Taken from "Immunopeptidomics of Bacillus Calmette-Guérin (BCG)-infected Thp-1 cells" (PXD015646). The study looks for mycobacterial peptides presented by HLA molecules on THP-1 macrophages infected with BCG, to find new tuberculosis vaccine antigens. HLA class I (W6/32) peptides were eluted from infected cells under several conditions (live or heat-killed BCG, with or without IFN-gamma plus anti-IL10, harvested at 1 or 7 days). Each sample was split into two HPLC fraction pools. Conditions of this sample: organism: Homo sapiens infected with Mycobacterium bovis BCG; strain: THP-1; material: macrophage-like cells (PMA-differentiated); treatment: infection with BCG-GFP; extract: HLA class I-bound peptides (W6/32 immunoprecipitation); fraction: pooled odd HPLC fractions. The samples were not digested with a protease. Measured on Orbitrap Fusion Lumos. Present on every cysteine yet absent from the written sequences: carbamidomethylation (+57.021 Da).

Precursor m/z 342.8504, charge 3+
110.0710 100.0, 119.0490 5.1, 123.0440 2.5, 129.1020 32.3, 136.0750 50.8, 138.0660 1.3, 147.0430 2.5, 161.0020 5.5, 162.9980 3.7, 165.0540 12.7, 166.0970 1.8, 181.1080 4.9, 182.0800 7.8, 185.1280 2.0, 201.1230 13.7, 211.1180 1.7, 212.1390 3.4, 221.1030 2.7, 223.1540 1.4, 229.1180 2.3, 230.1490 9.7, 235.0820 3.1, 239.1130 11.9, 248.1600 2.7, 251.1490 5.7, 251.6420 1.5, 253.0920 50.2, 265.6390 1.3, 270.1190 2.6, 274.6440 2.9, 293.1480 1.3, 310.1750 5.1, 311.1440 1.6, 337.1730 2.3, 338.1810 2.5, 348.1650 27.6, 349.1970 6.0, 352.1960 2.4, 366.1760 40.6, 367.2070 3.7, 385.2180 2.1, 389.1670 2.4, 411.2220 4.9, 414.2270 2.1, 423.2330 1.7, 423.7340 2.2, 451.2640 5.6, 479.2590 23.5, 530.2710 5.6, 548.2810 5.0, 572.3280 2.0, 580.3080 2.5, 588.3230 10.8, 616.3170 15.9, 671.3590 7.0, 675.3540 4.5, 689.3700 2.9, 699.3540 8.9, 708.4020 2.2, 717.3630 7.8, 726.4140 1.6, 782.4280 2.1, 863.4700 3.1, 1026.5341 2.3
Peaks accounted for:
110.0710	imm H
136.0750	imm Y
253.0920	b2
366.1760	b3
348.1650	b3-H2O
479.2590	b4
616.3170	b5
201.1230	internal-DI-CO
239.1130	internal-HT
588.3230	a5
230.1490	internal-TK
699.3540	b6-H2O
182.0800	y1
717.3630	b6
349.1970	internal-HTK-H2O
251.1490	internal-LH
451.2640	a4
530.2710	y4-H2O
310.1750	y2
548.2810	y4
411.2220	y3
367.2070	internal-HTK
212.1390	internal-TK-H2O
235.0820	b2-H2O
689.3700	a6
274.6440	y4²⁺
221.1030	internal-HT-H2O
338.1810	a3
352.1960	internal-LHT
229.1180	internal-DI
1026.5341	prec
337.1730	prec-NH3³⁺
414.2270	b7-H2O²⁺
211.1180	internal-HT-CO
423.2330	b7²⁺
223.1540	internal-LH-CO
293.1480	y2-NH3
265.6390	y4-H2O²⁺
Possible identities: {"HDILHTKY": "99%"}
Modifications: none
Theoretical neutral mass: 1025.5294 Da
Precursor error: -0.1 ppm
Share of listed intensity explained: 80%
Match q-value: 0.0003